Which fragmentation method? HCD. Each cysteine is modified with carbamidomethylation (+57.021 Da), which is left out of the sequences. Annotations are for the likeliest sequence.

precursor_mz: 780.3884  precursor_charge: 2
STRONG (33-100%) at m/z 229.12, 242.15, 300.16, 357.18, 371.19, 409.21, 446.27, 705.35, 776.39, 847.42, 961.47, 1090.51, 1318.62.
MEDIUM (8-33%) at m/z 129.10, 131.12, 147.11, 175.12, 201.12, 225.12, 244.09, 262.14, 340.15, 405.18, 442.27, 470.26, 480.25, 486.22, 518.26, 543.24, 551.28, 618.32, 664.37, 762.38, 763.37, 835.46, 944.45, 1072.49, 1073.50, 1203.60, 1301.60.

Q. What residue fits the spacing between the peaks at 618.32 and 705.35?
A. A difference of 87.03 is observed; it matches serine (S), residue mass 87.03.

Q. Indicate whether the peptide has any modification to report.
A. None to report.

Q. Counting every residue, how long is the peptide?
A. 15 residues.

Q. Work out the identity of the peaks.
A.
175.12,y1
201.12,internal-TV
225.12,b2-NH3
229.12,internal-DL
242.15,b2
244.09,internal-QD
340.15,b3-NH3
357.18,b3
442.27,a4
446.27,y4
470.26,b4
486.22,internal-QDLE
618.32,y6
705.35,y7
776.39,y8
847.42,y9
944.45,y10-NH3
961.47,y10
1072.49,y11-H2O
1073.50,y11-H2O isotope
1090.51,y11
1203.60,y12
1301.60,y13-NH3
1318.62,y13

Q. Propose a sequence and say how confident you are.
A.
1. LQDLENAASGDATVR, probability 0.99

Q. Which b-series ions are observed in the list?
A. b2, b3 and b4.

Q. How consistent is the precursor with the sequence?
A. Against the calculated m/z of 780.3866, the error is +2.3 ppm.

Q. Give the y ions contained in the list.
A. y1, y4, y6, y7, y8, y9, y10, y11, y12 and y13.